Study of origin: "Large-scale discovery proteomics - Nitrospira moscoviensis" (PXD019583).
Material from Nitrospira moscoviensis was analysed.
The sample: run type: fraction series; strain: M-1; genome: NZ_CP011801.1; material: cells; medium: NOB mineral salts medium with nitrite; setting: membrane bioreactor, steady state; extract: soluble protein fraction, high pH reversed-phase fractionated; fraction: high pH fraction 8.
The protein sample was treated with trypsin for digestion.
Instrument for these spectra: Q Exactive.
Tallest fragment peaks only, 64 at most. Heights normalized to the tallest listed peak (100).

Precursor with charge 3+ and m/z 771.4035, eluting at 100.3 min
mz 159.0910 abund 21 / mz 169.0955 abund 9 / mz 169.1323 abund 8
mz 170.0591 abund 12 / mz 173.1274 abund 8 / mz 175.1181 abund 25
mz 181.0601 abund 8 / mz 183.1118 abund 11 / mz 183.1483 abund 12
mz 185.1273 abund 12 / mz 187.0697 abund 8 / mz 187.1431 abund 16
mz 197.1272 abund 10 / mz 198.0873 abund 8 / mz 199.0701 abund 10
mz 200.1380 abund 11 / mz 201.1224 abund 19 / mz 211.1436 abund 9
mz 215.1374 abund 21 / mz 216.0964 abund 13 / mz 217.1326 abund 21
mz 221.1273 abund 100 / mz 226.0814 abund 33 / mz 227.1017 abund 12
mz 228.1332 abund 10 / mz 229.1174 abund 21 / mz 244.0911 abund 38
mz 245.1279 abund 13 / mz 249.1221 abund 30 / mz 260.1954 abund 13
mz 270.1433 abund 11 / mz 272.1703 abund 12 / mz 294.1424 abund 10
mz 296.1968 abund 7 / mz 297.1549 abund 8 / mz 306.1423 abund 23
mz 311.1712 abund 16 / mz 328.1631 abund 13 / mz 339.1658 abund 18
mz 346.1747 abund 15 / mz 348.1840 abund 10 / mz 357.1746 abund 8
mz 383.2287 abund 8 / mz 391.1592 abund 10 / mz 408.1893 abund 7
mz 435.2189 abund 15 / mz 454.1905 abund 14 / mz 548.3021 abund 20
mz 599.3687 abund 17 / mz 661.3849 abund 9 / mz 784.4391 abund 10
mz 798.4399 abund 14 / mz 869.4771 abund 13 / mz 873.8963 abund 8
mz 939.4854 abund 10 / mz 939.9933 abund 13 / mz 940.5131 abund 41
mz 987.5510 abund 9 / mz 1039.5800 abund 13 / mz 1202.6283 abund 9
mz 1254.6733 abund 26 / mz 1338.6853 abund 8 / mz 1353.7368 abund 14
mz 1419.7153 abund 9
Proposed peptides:
1. ENLDSSVTLVNTVAAHILSSGGK (secure, 99%)
Formula: C98H166N28O36; Precursor error: -5.7 ppm; Cleavages seen: 13 of 22; Protein: Octaprenyl-diphosphate synthase (ispB, A0A0K2GGN4); Protein positions: 33-55; Stretches of unproven order: E1-N2, D4-V7, T8-L9, N11-T12, S20-K23
Peak annotations: 216.10 a2, 226.08 b2-H2O, 244.09 b2, 339.17 b3-H2O, 348.18 y4, 357.17 b3, 435.22 y5, 454.19 b4-H2O, 548.30 y6, 661.38 y7, 784.44 y16^2, 798.44 y8, 869.48 y9, 939.49 b18^2, 939.99 b18^2 isotope, 940.51 y10, 1039.58 y11, 1254.67 y13, 1353.74 y14